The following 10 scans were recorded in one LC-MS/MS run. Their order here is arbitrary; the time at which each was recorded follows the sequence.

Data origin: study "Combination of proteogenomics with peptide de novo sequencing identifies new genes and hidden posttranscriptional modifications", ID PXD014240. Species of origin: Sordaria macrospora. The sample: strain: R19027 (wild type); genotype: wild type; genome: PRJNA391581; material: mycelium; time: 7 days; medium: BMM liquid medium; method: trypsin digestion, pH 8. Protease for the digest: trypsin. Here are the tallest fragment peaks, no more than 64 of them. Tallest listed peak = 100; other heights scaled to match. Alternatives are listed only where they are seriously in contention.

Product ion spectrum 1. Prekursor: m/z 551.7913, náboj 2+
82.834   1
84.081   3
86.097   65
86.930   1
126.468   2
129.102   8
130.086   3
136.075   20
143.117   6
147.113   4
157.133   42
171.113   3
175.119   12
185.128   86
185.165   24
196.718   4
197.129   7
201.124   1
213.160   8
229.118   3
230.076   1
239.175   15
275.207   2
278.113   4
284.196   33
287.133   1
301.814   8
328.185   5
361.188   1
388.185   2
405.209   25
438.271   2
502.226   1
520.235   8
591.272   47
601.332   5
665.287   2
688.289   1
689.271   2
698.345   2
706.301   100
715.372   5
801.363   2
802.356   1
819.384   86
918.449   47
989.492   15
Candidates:
* LAVLDADTER (very strong)
Matched peaks: L/I immonium at 86.097; internal-AV-CO at 143.117; a2+ at 157.133; internal-AV at 171.113; y1+ at 175.119; b2+ at 185.128; internal-VL-CO at 185.165; internal-LD-CO at 201.124; internal-VL at 213.160; internal-LD at 229.118; b3+ at 284.196; y2-NH3+ at 287.133; internal-VLD at 328.185; y3-NH3+ at 388.185; y3+ at 405.209; y4-H2O+ at 502.226; y4+ at 520.235; y5+ at 591.272; y6-H2O+ at 688.289; y6-NH3+ at 689.271; y6+ at 706.301; y7-NH3+ at 802.356; y7+ at 819.384; y8+ at 918.449; y9+ at 989.492
Elution time: 33.7 minutes

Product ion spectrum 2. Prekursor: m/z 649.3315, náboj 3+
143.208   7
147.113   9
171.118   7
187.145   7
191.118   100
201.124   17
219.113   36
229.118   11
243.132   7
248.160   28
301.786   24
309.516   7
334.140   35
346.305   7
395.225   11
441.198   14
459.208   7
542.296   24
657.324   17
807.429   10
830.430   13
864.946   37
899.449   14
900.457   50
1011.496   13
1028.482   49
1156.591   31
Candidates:
* FADLETLKEIEDFFTK (very strong)
Matched peaks: y1+ at 147.113; a2+ at 191.118; internal-DL-CO at 201.124; b2+ at 219.113; internal-DL at 229.118; internal-LE at 243.132; y2+ at 248.160; b3+ at 334.140; y3+ at 395.225; internal-DLET at 459.208; y4+ at 542.296; y5+ at 657.324; y7+ at 899.449; y8+ at 1028.482; y9+ at 1156.591
Elution time: 106.3 minutes

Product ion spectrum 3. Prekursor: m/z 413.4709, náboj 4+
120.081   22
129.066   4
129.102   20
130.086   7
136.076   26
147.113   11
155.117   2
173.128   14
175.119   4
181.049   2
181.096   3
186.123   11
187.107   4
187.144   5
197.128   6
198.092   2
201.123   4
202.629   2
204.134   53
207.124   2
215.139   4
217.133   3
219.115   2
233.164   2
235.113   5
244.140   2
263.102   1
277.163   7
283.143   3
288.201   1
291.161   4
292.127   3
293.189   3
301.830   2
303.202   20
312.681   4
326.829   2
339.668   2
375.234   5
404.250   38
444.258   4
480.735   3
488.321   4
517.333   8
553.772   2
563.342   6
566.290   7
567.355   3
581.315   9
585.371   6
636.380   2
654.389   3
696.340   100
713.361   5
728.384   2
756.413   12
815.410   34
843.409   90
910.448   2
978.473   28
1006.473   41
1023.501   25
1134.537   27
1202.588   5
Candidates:
* SRLSHDFYQITVGK (very strong)
Matched peaks: F immonium at 120.081; y1-H2O+ at 129.102; y1-NH3+ at 130.086; Y immonium at 136.076; y1+ at 147.113; internal-LS-CO at 173.128; y2-H2O+ at 186.123; y2-NH3+ at 187.107; internal-LS at 201.123; y4++ at 202.629; y2+ at 204.134; b2+ at 244.140; internal-DF at 263.102; b5++ at 291.161; internal-YQ at 292.127; y3+ at 303.202; b6-H2O++ at 339.668; y4+ at 404.250; b4+ at 444.258; y5+ at 517.333; b5+ at 581.315; b6+ at 696.340; a7+ at 815.410; b7+ at 843.409; a8+ at 978.473; b8+ at 1006.473; b9+ at 1134.537
Likely co-fragmented peptide: ITRPVSPLSLR/3 at m/z 413.59, with y1+ at 175.119; b2+ at 215.139; y2+ at 288.201; y3+ at 375.234; y4+ at 488.321; y5+ at 585.371; b6+ at 654.389
Elution time: 34.2 minutes

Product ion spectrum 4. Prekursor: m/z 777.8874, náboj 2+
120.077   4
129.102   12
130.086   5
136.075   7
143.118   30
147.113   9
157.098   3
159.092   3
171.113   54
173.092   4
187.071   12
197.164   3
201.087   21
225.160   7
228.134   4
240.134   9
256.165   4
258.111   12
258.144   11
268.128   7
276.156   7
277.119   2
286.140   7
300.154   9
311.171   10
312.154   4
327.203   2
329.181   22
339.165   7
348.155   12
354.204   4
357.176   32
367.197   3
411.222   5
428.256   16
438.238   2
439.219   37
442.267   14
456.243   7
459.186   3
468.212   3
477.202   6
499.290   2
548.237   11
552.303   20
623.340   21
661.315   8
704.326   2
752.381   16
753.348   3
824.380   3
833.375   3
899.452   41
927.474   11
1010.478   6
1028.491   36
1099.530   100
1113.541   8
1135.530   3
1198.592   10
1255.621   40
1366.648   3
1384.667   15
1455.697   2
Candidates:
* VAEGVAEFEAIYEK (very strong)
Matched peaks: y1-H2O+ at 129.102; y1-NH3+ at 130.086; Y immonium at 136.075; a2+ at 143.118; y1+ at 147.113; internal-GV at 157.098; b2+ at 171.113; internal-AE-CO at 173.092; internal-EG at 187.071; internal-AE at 201.087; internal-GVA at 228.134; y2-H2O+ at 258.144; internal-EGV-H2O at 268.128; y2+ at 276.156; internal-EF at 277.119; internal-EGV at 286.140; b3+ at 300.154; a4+ at 329.181; b4-H2O+ at 339.165; internal-AEF at 348.155; b4+ at 357.176; b5-H2O+ at 438.238; y3+ at 439.219; b5+ at 456.243; y4+ at 552.303; y5+ at 623.340; y6+ at 752.381; y7+ at 899.452; y8-H2O+ at 1010.478; y8+ at 1028.491; y9+ at 1099.530; y10+ at 1198.592; y11+ at 1255.621; y12-H2O+ at 1366.648; y12+ at 1384.667; y13+ at 1455.697
Elution time: 61.0 minutes

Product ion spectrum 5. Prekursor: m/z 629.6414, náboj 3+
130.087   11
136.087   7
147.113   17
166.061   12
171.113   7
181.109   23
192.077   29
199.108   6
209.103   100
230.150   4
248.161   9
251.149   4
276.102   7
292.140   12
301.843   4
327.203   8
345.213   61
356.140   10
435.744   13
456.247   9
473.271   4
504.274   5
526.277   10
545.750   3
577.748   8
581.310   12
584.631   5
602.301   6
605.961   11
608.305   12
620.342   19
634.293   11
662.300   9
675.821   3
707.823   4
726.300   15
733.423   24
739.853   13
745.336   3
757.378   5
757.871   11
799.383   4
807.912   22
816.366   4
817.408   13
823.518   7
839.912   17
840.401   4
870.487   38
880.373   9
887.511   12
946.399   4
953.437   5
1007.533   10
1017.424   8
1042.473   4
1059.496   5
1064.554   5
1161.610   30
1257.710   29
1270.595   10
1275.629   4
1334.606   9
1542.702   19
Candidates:
* AHM[+15.9949]QQNPGHHLFQPTK (very strong)
Matched peaks: y1-NH3+ at 130.087; y1+ at 147.113; internal-PT-CO at 171.113; a2+ at 181.109; internal-PT at 199.108; b2+ at 209.103; y2-H2O+ at 230.150; y2+ at 248.161; internal-HL at 251.149; internal-M[+15.9949]Q at 276.102; b3-CH4SO+ at 292.140; y3-H2O+ at 327.203; y3+ at 345.213; b3+ at 356.140; y7++ at 435.744; y4-NH3+ at 456.247; y4+ at 473.271; y8++ at 504.274; internal-HLFQ at 526.277; b10++ at 577.748; y10++ at 581.310; y15+++ at 605.961; prec-CH4SO+++ at 608.305; y5+ at 620.342; b11++ at 634.293; b6-CH4SO+ at 662.300; b12++ at 707.823; b6+ at 726.300; y6+ at 733.423; y13-H2O++ at 757.378; y13-NH3++ at 757.871; y14-CH4SO++ at 807.912; y14++ at 839.912; y7+ at 870.487; b8+ at 880.373; b9-CH4SO+ at 953.437; y8+ at 1007.533; b9+ at 1017.424; y9+ at 1064.554; y10+ at 1161.610; b13+ at 1542.702
Elution time: 6.7 minutes

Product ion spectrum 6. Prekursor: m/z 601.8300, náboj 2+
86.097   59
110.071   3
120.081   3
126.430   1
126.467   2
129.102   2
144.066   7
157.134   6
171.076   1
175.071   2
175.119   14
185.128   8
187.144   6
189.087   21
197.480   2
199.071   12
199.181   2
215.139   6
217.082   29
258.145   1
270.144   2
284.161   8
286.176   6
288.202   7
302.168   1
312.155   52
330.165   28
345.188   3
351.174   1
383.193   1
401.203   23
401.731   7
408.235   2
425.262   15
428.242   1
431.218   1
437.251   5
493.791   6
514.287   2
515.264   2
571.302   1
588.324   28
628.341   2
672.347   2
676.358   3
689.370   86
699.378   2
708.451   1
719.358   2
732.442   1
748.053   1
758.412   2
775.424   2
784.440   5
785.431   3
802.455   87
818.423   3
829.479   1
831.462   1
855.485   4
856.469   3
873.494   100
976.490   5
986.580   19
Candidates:
* DTLALTYHLR (very strong)
Matched peaks: L/I immonium at 86.097; H immonium at 110.071; internal-LA-CO at 157.134; y1+ at 175.119; internal-LA at 185.128; internal-TL-CO at 187.144; a2+ at 189.087; b2-H2O+ at 199.071; internal-TL at 215.139; b2+ at 217.082; internal-TLA at 286.176; y2+ at 288.202; a3+ at 302.168; b3-H2O+ at 312.155; b3+ at 330.165; y5++ at 345.188; b4-H2O+ at 383.193; b4+ at 401.203; y6++ at 401.731; y3-NH3+ at 408.235; y3+ at 425.262; y7-H2O++ at 428.242; y7++ at 437.251; y8++ at 493.791; b5+ at 514.287; internal-LTYH at 515.264; y4-NH3+ at 571.302; y4+ at 588.324; y5-NH3+ at 672.347; y5+ at 689.370; y6-H2O+ at 784.440; y6-NH3+ at 785.431; y6+ at 802.455; y7-H2O+ at 855.485; y7-NH3+ at 856.469; y7+ at 873.494; y8+ at 986.580
Elution time: 44.7 minutes

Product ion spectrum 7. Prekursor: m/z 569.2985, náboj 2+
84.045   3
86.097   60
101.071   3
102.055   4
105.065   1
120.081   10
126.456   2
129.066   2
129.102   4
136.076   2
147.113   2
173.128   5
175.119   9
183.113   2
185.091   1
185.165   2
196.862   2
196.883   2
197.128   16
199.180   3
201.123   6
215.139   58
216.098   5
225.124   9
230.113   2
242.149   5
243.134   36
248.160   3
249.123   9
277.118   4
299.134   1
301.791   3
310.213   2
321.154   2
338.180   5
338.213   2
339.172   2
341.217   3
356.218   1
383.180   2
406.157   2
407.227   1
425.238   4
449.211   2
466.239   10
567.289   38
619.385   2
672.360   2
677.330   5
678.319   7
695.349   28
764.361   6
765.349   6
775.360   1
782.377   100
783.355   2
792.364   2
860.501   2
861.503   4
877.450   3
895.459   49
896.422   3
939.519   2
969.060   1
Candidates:
* ELLSQTQYR (very strong)
Matched peaks: E-H2O immonium at 84.045; L/I immonium at 86.097; Q immonium at 101.071; a1+ at 102.055; Y immonium at 136.076; internal-LS-CO at 173.128; y1+ at 175.119; internal-LS-H2O at 183.113; internal-LS at 201.123; a2+ at 215.139; internal-SQ at 216.098; b2-H2O+ at 225.124; internal-QT at 230.113; b2+ at 243.134; y2-NH3+ at 321.154; y2+ at 338.180; b3-H2O+ at 338.213; y5-H2O++ at 339.172; b3+ at 356.218; y6-NH3++ at 383.180; b4-H2O+ at 425.238; y3-NH3+ at 449.211; y3+ at 466.239; y4+ at 567.289; b6+ at 672.360; y5-H2O+ at 677.330; y5-NH3+ at 678.319; y5+ at 695.349; y6-H2O+ at 764.361; y6-NH3+ at 765.349; y6+ at 782.377; y7-H2O+ at 877.450; y7+ at 895.459
Elution time: 25.9 minutes

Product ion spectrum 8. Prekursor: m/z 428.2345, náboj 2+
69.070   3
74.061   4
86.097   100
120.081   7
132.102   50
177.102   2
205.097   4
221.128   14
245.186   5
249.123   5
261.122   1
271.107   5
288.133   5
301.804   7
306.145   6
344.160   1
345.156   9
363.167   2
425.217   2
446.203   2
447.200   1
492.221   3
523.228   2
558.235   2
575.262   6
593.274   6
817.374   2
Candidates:
* TFGFGTIL (strong)
Matched peaks: a1+ at 74.061; L/I immonium at 86.097; F immonium at 120.081; y1+ at 132.102; internal-FG-CO at 177.102; internal-FG at 205.097; a2+ at 221.128; y2+ at 245.186; b2+ at 249.123; b3-H2O+ at 288.133; b3+ at 306.145; internal-GFGT at 363.167; b5-H2O+ at 492.221; b6-H2O+ at 593.274
Elution time: 88.4 minutes

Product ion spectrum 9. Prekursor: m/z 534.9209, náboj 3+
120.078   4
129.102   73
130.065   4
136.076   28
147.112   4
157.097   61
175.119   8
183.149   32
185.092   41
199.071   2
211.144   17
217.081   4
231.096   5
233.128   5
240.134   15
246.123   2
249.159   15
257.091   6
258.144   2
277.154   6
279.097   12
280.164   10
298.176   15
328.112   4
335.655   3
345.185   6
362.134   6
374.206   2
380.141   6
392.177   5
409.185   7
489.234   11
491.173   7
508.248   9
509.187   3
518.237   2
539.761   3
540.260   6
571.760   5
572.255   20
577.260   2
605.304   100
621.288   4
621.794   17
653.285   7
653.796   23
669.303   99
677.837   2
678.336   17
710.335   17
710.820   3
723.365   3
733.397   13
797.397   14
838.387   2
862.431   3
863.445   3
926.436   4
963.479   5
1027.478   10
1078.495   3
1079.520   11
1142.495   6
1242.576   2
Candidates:
* SPLYDTEKPYSM[+15.9949]R (very strong)
Matched peaks: Y immonium at 136.076; a2+ at 157.097; y1+ at 175.119; b2+ at 185.092; b3-H2O+ at 280.164; b3+ at 298.176; y3-CH4SO+ at 345.185; internal-YDT-H2O at 362.134; internal-PLY at 374.206; internal-YDT at 380.141; y3+ at 409.185; internal-PLYD at 489.234; y4-CH4SO+ at 508.248; internal-YDTE at 509.187; y9-CH4SO++ at 539.761; y9++ at 571.760; y4+ at 572.255; y5-CH4SO+ at 605.304; y10-CH4SO++ at 621.288; y10++ at 653.285; y5+ at 669.303; y6-CH4SO+ at 733.397; y6+ at 797.397; y7+ at 926.436; y8+ at 1027.478
Elution time: 23.5 minutes

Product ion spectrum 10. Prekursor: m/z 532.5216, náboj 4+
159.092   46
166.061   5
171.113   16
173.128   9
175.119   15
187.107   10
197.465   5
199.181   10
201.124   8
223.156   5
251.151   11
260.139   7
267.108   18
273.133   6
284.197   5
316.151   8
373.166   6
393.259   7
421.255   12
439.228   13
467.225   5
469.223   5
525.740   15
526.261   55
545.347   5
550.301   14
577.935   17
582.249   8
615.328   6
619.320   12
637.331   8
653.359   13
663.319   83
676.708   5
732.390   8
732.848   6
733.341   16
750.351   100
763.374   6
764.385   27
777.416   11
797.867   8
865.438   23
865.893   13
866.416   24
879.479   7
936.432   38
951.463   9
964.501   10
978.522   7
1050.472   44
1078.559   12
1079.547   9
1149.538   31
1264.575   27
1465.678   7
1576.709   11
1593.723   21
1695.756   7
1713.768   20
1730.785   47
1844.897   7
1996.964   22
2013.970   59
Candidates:
* LGLIHESIDVNWSHSYTR (very strong)
Matched peaks: W immonium at 159.092; b2+ at 171.113; internal-SI-CO at 173.128; y1+ at 175.119; internal-SI at 201.124; internal-IH-CO at 223.156; internal-IH at 251.151; internal-HE at 267.108; b3+ at 284.197; internal-SID at 316.151; internal-GLIH at 421.255; y3+ at 439.228; internal-IHES at 467.225; y8++ at 525.740; y4+ at 526.261; y5+ at 663.319; y12++ at 732.848; y6+ at 750.351; y14++ at 865.893; y7+ at 936.432; b9+ at 978.522; y8+ at 1050.472; y9+ at 1149.538; y10+ at 1264.575; y13-NH3+ at 1576.709; y13+ at 1593.723; y14-NH3+ at 1713.768; y14+ at 1730.785; y17+ at 2013.970
Elution time: 52.5 minutes